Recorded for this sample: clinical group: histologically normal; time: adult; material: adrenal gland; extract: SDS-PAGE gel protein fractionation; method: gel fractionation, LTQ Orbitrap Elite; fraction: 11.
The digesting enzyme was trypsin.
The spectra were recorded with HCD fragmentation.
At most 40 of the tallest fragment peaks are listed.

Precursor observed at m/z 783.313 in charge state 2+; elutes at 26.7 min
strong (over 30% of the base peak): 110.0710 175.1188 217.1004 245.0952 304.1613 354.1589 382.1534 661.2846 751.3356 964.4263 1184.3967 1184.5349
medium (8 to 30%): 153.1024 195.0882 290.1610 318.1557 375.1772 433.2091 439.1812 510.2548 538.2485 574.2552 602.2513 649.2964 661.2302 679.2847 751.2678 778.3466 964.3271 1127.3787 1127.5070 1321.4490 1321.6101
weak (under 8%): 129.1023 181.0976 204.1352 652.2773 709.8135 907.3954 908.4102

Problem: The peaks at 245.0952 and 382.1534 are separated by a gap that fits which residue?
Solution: Peak-to-peak difference 137.0582; matches histidine (H), residue mass 137.0589.

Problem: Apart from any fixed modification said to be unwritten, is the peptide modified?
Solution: Yes, namely acetylation on the N-terminus.

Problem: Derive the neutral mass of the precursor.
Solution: 1564.611 Da, from (m/z − 1.00728) × 2.

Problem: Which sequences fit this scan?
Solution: [+42.0106]-MAHGYGEESEEER
Estimated probability: 99%

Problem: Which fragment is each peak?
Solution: 110.0710 = H immonium, 354.1589 = a3, 382.1534 = b3, 217.1004 = a2, 175.1188 = y1, 304.1613 = y2, 245.0952 = b2

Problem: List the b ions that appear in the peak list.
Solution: b2 and b3.